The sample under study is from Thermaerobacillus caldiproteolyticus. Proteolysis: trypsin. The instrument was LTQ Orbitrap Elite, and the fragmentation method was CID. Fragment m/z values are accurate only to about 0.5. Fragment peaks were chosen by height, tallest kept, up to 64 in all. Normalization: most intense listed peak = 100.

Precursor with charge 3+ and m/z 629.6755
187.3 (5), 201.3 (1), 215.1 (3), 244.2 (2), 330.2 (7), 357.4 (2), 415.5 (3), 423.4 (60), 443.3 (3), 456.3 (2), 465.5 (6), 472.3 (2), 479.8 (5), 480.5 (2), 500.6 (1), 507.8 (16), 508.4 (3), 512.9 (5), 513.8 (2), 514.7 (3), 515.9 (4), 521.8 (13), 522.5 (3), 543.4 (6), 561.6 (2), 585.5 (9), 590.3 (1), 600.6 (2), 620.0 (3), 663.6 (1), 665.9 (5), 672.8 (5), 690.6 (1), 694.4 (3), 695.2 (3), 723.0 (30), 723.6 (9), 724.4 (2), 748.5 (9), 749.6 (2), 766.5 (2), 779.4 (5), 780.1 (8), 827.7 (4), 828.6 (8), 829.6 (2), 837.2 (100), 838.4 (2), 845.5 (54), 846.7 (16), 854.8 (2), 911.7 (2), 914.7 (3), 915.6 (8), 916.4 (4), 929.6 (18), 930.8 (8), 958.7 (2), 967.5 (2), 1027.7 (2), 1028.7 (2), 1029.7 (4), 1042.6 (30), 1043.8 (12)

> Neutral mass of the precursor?
1886.005 Da, found by subtracting 1.00728 from the m/z and multiplying the difference by 3.

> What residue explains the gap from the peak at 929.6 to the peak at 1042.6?
Observed difference: 113.0. Matching residue: leucine or isoleucine (L/I). Residue mass: 113.1.

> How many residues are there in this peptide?
A total of 17 residues.

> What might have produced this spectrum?
TLDIGGDKELPYLDLPK
Probability correct: 0.99
Also possible: none in contention

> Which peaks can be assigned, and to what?
y_2 (244.2) | y_3 (357.4) | y_4 (472.3) | y_5 (585.5) | y_6 (748.5) | y_7 (845.5) | y_7++ (423.4) | y_8 (958.7) | y_8++ (479.8) | y_11++ (665.9) | y_12++ (694.4) | y_13++ (723.0) | y_14++ (779.4) | y_15++ (837.2) | b_2 (215.1) | b_3 (330.2) | b_4 (443.3) | b_9 (929.6) | b_9++ (465.5) | b_10 (1042.6) | b_10++ (521.8) | b_9-H2O++ (456.3) | a_2 (187.3) | y_6 iso1 (749.6) | y_7 iso1 (846.7) | b_9 iso1 (930.8) | b_10 iso1 (1043.8)

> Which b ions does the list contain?
b2, b3, b4, b9 and b10.